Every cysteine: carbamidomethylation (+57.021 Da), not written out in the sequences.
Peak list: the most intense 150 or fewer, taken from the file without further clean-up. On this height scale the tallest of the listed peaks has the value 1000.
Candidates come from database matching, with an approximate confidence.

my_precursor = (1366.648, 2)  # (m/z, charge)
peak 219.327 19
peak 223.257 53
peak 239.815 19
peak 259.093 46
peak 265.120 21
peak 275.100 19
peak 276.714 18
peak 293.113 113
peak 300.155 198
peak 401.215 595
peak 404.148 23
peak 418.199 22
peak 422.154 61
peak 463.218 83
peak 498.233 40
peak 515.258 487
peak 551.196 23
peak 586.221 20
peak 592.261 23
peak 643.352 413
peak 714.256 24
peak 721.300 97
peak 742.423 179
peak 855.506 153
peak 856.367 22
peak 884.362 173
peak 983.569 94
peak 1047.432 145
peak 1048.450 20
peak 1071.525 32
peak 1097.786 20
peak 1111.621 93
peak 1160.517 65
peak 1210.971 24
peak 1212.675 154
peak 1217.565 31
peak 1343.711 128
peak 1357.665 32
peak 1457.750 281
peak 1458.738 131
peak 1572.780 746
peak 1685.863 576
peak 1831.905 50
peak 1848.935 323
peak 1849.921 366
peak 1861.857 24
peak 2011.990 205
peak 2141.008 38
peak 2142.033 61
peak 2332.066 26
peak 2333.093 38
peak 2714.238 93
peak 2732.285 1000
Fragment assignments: [(401.215, "y3"), (515.258, "y4"), (643.352, "y5"), (742.423, "y6"), (855.506, "y7"), (983.569, "y8"), (1111.621, "y9"), (1212.675, "y10"), (1343.711, "y11"), (1457.750, "y12"), (1572.780, "y13"), (1685.863, "y14"), (1848.935, "y15"), (2011.990, "y16"), (2141.008, "y17"), (300.155, "b3"), (463.218, "b4"), (592.261, "b5"), (721.300, "b6"), (884.362, "b7"), (1047.432, "b8"), (1160.517, "b9"), (2332.066, "b19"), (498.233, "y4-NH3"), (1831.905, "y15-NH3"), (856.367, "a7"), (2732.285, "p"), (259.093, "int EE"), (265.120, "int EY-CO"), (275.100, "int EY-H2O"), (293.113, "int EY"), (404.148, "int EYE-H2O"), (422.154, "int EYE"), (551.196, "int EYEE")]
Sequence: GIEYEEYYIDNMTQQLVKNPER
Confidence: high
Other candidates: -
Modified residues: none
Elemental formula: C120H182N30O41S
Calculated monoisotopic mass: 2731.2799 Da
Intensity explained: 86%
Bonds covered: 17 of 21
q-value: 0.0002
Observed mass: 2731.281 Da
Residues the ladder does not order: G1-E3, P20-R22

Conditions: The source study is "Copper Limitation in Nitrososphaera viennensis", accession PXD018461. Source species: Nitrososphaera viennensis EN76. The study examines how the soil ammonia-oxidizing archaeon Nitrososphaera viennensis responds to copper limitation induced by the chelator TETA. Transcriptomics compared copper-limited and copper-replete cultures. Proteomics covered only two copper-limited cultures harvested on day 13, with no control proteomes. Experimental condition: strain: EN76; material: cells; treatment: copper limitation (TETA chelator); time: 13 days; extract: TRIzol protein extract. The proteins had been digested by trypsin. The mass spectrometer used for acquisition was Q Exactive Plus. Peaks come from MaxQuant's processed lists, in which most multiply charged fragments are given as 1+.